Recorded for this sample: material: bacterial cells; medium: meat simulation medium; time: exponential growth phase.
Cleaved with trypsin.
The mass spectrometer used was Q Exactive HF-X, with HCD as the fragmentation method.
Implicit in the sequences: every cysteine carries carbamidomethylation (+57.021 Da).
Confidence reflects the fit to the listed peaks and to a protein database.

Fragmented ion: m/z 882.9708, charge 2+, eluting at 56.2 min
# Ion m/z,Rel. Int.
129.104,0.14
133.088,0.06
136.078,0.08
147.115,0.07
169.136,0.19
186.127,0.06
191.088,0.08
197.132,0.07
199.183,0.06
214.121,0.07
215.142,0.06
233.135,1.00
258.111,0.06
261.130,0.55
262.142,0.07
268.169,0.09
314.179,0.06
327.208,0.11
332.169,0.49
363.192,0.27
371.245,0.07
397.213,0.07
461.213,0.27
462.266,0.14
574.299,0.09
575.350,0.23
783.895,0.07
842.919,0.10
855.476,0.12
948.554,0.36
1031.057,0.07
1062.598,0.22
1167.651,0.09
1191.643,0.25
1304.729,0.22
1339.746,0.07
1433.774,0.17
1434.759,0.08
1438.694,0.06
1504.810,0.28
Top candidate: M[+15.9949]IAELENPYILVTDK (confidence 0.99)
Mods: oxidation on M1
Theoretical neutral mass: 1763.9015 Da
Precursor mass error: +14.4 ppm
Share of listed intensity explained: 77%
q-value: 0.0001
Protein match: Chaperonin GroEL (groL, A0A1D2LTB7)
Location: 209-223
Observed mass: 1763.927 Da
Stretches of unproven order: M1-I2, P8-I10
Ion assignments: 147.115 -> y1; 262.142 -> y2; 363.192 -> y3; 462.266 -> y4; 575.350 -> y5; 948.554 -> y8; 1062.598 -> y9; 1191.643 -> y10; 1304.729 -> y11; 1433.774 -> y12; 1504.810 -> y13; 261.130 -> b2; 332.169 -> b3; 461.213 -> b4; 574.299 -> b5; 129.104 -> y1-H2O; 197.132 -> b2-CH4SO; 268.169 -> b3-CH4SO; 397.213 -> b4-CH4SO; 233.135 -> a2; 136.078 -> imm(Y)
Apparently also in the isolation window: NVLVTAGPTIEAIDPVR [z=2] - 214.121 -> b2; 327.208 -> b3; 371.245 -> y3; 1167.651 -> y11; 1339.746 -> y13